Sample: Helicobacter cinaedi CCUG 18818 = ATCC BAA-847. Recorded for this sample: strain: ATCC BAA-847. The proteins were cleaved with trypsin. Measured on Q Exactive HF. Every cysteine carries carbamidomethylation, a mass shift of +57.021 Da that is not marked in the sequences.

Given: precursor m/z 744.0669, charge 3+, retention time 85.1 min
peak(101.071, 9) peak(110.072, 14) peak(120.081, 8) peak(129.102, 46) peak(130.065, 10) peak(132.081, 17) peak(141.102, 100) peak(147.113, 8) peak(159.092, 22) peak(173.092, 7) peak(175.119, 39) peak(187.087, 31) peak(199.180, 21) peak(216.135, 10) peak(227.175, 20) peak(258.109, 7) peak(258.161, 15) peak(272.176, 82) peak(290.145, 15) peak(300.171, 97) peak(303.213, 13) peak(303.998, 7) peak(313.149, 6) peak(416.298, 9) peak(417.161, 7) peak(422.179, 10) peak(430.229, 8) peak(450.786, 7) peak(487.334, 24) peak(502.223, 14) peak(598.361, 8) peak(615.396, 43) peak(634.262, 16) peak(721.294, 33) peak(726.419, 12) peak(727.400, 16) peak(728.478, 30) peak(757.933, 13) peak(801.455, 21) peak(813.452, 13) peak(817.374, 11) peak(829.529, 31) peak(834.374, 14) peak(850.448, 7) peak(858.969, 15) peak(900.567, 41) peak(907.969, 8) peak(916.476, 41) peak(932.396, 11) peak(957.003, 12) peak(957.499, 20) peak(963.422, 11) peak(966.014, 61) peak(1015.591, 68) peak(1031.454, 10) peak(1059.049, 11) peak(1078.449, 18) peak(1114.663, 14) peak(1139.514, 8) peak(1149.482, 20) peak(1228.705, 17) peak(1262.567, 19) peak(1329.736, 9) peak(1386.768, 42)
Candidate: LWVDDSKGTNVDATIQAIKR
Assignment confidence: firm, 99%
Next best: n/a
Calculated monoisotopic mass: 2229.1753 Da
Matched intensity: 60%
Backbone bonds with an ion: 19 of 19
Protein: UDP-N-acetylmuramoylalanine--D-glutamate ligase (murD, A0AAI8MGZ9)
Species: Helicobacter cinaedi
Residues whose order the peaks leave open: none
Fragment annotation: 101.071 [imm(Q)]; 159.092 [imm(W)]; 173.092 [int(AT)]; 175.119 [y1]; 216.135 [int(SK)]; 272.176 [a2]; 300.171 [b2]; 303.213 [y2]; 416.298 [y3]; 417.161 [int(VDDS)]; 450.786 [y8^2]; 487.334 [y4]; 598.361 [y5-NH3]; 615.396 [y5]; 728.478 [y6]; 757.933 [y14^2]; 801.455 [y15^2]; 829.529 [y7]; 850.448 [y16-NH3^2]; 858.969 [y16^2]; 900.567 [y8]; 907.969 [y17-NH3^2]; 916.476 [y17^2]; 957.003 [y18-H2O^2]; 957.499 [y18-NH3^2]; 966.014 [y18^2]; 1015.591 [y9]; 1059.049 [y19^2]; 1114.663 [y10]; 1228.705 [y11]; 1329.736 [y12]; 1386.768 [y13]
Probable co-eluting peptide: IILADEISPDSCR (2+, m/z 744.87): 227.175 [b2]; 422.179 [y3]; 634.262 [y5]; 721.294 [y6]; 834.374 [y7]; 963.422 [y8]; 1078.449 [y9]; 1149.482 [y10]; 1262.567 [y11]